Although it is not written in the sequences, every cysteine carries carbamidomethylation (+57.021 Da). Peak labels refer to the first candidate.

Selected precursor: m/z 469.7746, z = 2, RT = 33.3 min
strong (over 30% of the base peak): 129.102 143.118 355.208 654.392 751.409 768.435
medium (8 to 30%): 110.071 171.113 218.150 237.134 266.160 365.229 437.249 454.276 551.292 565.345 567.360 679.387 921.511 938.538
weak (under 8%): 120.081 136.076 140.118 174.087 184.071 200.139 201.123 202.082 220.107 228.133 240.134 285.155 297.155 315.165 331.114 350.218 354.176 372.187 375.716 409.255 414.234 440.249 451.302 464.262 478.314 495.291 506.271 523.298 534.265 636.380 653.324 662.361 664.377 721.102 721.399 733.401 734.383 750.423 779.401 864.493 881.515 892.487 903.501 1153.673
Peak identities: 218.150 is y2 +KA | 355.208 is y3 +H | 454.276 is y4 +V | 567.360 is y5 +I | 654.392 is y6 +S | 768.435 is y7 +N | 881.515 is y8 +L | 171.113 is b2 +GL | 285.155 is b3 +N | 372.187 is b4 +S | 721.399 is b7 +IVH | 200.139 is y2-H2O | 201.123 is y2-NH3 | 437.249 is y4-NH3 | 636.380 is y6-H2O | 750.423 is y7-H2O | 751.409 is y7-NH3 | 375.716 is y7-H2O++ | 864.493 is y8-NH3 | 354.176 is b4-H2O | 143.118 is a2 | 938.538 is prec | 174.087 is internal NS-CO | 184.071 is internal NS-H2O | 202.082 is internal NS | 228.133 is internal LN | 237.134 is internal VH | 266.160 is internal HK | 297.155 is internal LNS-H2O | 315.165 is internal LNS | 350.218 is internal IVH | 365.229 is internal VHK | 414.234 is internal NSIV | 478.314 is internal IVHK | 110.071 is immonium H
Leading candidate: GLNSIVHKA
Certainty: 99%
Alternative assignments: none
Modifications: none
Formula: C41H71N13O12
Calculated monoisotopic mass: 937.5345 Da
Precursor error: +0.1 ppm
Share of listed intensity explained: 76%
Bond coverage: 7 of 8
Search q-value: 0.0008
Source protein: Sterile alpha motif domain-containing protein 9-like (SAMD9L, Q8IVG5)
Location: 1483-1491
Neutral mass: 937.535 Da
Stretches of unproven order: K8-A9

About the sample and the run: Sample details: organism: Homo sapiens infected with Mycobacterium bovis BCG; strain: THP-1; material: macrophage-like cells (PMA-differentiated); treatment: infection with BCG-GFP; extract: HLA class I-bound peptides (W6/32 immunoprecipitation); fraction: pooled even HPLC fractions. A protease was not used on the sample before the peptides were measured. Instrument: Orbitrap Fusion Lumos.